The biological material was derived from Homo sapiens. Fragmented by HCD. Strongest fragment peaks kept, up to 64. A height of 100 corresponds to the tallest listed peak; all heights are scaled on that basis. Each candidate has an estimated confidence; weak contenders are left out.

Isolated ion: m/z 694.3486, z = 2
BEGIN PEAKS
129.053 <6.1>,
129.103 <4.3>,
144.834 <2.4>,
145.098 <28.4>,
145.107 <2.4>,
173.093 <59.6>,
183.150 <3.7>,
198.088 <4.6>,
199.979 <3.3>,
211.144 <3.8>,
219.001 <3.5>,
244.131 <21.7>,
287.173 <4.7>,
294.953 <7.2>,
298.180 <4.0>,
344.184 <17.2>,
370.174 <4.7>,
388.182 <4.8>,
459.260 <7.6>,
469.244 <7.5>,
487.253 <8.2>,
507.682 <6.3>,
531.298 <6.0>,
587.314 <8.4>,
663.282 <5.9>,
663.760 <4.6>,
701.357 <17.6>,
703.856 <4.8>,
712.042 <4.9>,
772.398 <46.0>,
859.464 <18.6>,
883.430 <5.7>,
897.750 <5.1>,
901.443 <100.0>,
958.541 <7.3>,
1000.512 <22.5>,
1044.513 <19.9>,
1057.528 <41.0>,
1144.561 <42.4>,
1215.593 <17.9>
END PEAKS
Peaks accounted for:
y3: 344.184
y5: 587.314
y6: 701.357
y7: 772.398
y8: 901.443
y9: 1000.512
y10: 1057.528
y11: 1144.561
y12: 1215.593
b2: 173.093
b3: 244.131
b5: 388.182
b6: 487.253
b11: 1044.513
y8-H2O: 883.430
b5-H2O: 370.174
b6-H2O: 469.244
a2: 145.098
a6: 459.260
internal PL-CO: 183.150
internal PL: 211.144
Candidates, best first:
#1 TAASGVEANSRPLD	0.99
Chemical formula: C56H94N18O23 | Calculated mass: 1386.6739 Da | Intensity explained: 82% | Bond coverage: 9 of 13 | Source protein: PDZ and LIM domain protein 1 (PDLIM1, O00151) | Residues: 167-180